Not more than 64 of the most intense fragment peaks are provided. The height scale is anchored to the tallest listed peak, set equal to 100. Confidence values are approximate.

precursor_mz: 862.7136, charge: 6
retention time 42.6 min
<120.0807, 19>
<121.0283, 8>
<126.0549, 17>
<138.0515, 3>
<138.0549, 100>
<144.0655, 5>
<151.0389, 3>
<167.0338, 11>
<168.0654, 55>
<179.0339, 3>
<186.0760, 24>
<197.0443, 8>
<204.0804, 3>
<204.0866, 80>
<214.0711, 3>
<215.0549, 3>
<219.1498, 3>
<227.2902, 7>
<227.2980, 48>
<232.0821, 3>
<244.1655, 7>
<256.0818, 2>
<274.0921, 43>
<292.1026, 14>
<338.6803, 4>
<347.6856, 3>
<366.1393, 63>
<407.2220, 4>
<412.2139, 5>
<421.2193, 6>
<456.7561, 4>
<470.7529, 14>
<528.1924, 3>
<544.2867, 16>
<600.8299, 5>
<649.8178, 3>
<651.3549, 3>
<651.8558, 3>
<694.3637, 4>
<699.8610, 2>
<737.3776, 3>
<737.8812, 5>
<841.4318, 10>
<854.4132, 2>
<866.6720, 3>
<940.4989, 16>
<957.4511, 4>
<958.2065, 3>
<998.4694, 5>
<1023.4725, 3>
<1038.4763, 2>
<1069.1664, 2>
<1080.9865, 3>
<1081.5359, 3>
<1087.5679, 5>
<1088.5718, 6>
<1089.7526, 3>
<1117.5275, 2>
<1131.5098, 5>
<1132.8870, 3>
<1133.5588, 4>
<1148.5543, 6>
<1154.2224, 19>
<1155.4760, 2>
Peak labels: none made
Assignment: no confident match
Neutral mass: 5170.238 Da

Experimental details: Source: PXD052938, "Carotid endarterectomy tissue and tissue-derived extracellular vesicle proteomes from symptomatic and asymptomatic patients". Source species: Homo sapiens. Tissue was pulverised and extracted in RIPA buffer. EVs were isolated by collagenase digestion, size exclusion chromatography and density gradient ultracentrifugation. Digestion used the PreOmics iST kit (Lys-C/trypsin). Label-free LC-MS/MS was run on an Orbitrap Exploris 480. The peptides come from proteins digested with trypsin. Fragment spectra were generated by HCD and measured on Orbitrap Exploris 480.